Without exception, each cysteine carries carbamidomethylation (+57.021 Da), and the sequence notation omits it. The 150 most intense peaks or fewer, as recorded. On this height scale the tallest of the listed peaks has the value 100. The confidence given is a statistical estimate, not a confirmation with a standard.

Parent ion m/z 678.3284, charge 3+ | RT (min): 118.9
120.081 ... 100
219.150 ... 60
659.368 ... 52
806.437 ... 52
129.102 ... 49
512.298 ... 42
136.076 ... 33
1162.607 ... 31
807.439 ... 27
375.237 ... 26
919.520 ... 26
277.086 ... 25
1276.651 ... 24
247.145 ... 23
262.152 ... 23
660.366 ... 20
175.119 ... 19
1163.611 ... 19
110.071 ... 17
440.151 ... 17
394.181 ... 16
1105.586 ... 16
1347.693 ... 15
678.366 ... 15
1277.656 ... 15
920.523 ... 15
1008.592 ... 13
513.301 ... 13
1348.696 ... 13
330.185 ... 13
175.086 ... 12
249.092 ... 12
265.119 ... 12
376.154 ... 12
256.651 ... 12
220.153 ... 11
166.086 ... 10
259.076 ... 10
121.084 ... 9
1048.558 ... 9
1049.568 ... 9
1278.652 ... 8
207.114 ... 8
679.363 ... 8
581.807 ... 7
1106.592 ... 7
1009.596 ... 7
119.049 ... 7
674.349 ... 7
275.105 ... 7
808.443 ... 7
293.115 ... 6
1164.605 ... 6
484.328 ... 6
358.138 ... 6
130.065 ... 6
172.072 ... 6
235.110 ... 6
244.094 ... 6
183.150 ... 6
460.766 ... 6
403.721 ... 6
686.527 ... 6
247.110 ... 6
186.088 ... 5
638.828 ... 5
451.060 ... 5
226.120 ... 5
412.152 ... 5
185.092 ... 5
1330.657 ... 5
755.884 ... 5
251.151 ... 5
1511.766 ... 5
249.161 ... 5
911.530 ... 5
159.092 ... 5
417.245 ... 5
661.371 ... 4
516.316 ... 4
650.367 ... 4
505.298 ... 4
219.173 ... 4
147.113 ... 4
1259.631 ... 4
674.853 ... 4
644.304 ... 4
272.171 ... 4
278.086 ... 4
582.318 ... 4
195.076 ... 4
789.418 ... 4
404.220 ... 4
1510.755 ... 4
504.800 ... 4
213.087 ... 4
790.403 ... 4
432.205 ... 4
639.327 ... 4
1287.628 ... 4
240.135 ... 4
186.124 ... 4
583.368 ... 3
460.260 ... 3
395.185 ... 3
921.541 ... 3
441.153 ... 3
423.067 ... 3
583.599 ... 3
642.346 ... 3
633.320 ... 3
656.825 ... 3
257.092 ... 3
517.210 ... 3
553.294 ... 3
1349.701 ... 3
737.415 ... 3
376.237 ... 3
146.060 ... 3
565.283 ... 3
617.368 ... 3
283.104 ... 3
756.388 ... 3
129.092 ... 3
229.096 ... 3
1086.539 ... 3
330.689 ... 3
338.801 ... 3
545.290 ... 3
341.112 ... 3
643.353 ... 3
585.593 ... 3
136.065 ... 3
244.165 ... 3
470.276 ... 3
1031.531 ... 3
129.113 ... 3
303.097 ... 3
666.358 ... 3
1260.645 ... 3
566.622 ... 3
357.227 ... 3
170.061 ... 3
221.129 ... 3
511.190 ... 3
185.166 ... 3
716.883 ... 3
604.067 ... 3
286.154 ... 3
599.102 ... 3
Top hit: FVM[+15.9949]EYANGGELFFHLSR
Estimated probability: 0.99
Mods: oxidation on M3; Monoisotopic mass: 2031.9513 Da; Mass error: +5.9 ppm; Share of listed intensity explained: 75%; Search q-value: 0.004; Precursor neutral mass: 2031.963 Da; Termini: one end was not made by the enzyme
Marked peaks: Imm-H at 110.07 | Imm-F at 120.08 | Imm-F M+1 at 121.08 | Imm-R at 129.11 | Imm-Y at 136.08 | internal-NG at 172.07 | y1 at 175.12 | internal-AN at 186.09 | internal-YA-CO at 207.11 | a2 at 219.15 | a2 M+1 at 220.15 | internal-NGG at 229.10 | internal-YA at 235.11 | internal-GGE at 244.09 | internal-VM[+15.9949] at 247.11 | b2 at 247.15 | internal-M[+15.9949]E-CO at 249.09 | internal-HL at 251.15 | y4++ at 256.65 | internal-M[+15.9949]E-H2O at 259.08 | y2 at 262.15 | internal-EY-CO at 265.12 | internal-EY-H2O at 275.11 | internal-M[+15.9949]E at 277.09 | internal-EY at 293.12 | y5++ at 330.19 | y5++ M+1 at 330.69 | y3-H2O at 357.23 | internal-NGGE at 358.14 | y3 at 375.24 | internal-VM[+15.9949]E at 376.15 | y3 M+1 at 376.24 | b3 at 394.18 | b3 M+1 at 395.19 | y6++ at 403.72 | y6++ M+1 at 404.22 | internal-FFH at 432.21 | internal-M[+15.9949]EY at 440.15 | internal-M[+15.9949]EY M+1 at 441.15 | y7++ at 460.26 | internal-M[+15.9949]EYA at 511.19 | y4 at 512.30 | y4 M+1 at 513.30 | internal-LFFH at 545.29 | y9++ at 553.29 | y10++ at 581.81 | y11++ at 638.83 | y11++ M+1 at 639.33 | y5-NH3 at 642.35 | y5-NH3 M+1 at 643.35 | y5 at 659.37 | y5 M+1 at 660.37 | y5 M+2 at 661.37 | y12++ at 674.35 | y12++ M+1 at 674.85 | y13++ at 755.88 | y13++ M+1 at 756.39 | y6-NH3 at 789.42 | y6 at 806.44 | y6 M+1 at 807.44 | y6 M+2 at 808.44 | y7 at 919.52 | y7 M+1 at 920.52 | y8-NH3 at 1031.53 | y8 at 1048.56 | y8 M+1 at 1049.57 | y9 at 1105.59 | y9 M+1 at 1106.59 | y10 at 1162.61 | y10 M+1 at 1163.61 | y10 M+2 at 1164.61 | y11-NH3 at 1259.63 | y11-NH3 M+1 at 1260.65 | y11 at 1276.65 | y11 M+1 at 1277.66 | y11 M+2 at 1278.65 | y12-NH3 at 1330.66 | y12 at 1347.69 | y12 M+1 at 1348.70 | y12 M+2 at 1349.70 | y13 at 1510.76 | y13 M+1 at 1511.77

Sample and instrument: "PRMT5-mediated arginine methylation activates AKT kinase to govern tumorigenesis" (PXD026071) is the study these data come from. Source organism: Homo sapiens. Recorded for this sample: strain: HEK293T; material: cells; genotype: HA-AKT1 overexpression; time: 48 h post transfection; extract: HA immunoprecipitation, AKT1 gel band. Proteins were cut into peptides with trypsin. Instrument = Orbitrap Fusion Lumos; fragmentation = HCD.